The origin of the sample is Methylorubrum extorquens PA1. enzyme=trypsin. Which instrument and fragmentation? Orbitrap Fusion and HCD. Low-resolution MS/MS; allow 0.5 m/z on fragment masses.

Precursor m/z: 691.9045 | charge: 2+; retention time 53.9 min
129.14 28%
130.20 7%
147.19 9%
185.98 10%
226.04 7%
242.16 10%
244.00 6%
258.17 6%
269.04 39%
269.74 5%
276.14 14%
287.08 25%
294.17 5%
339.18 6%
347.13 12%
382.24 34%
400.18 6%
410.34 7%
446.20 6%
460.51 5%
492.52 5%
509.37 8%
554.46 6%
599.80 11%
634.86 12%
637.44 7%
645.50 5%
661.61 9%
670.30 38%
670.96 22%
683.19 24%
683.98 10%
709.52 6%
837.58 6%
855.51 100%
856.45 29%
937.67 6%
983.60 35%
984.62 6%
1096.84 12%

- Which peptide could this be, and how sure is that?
  - [Carbamyl]-AATLKPIAQVAEK - good

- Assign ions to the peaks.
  {"y1-H2O": 129.14, "y1": 147.19, "b2": 185.98, "y2-H2O": 258.17, "b3-H2O": 269.04, "y2": 276.14, "b3": 287.08, "y3": 347.13, "b4-H2O": 382.24, "b4": 400.18, "y4": 446.20, "y9++": 492.52, "b11++": 554.46, "y11++": 599.80, "y12++": 634.86, "y6": 645.50, "p-H2O++": 683.19, "y8-H2O": 837.58, "y8": 855.51, "y8 isotope": 856.45, "b9": 937.67, "y9": 983.60, "y9 isotope": 984.62, "y10": 1096.84}

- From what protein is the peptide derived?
  Formate--tetrahydrofolate ligase (fhs, A9VZT0), residues 10 to 22.

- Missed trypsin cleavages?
  None present.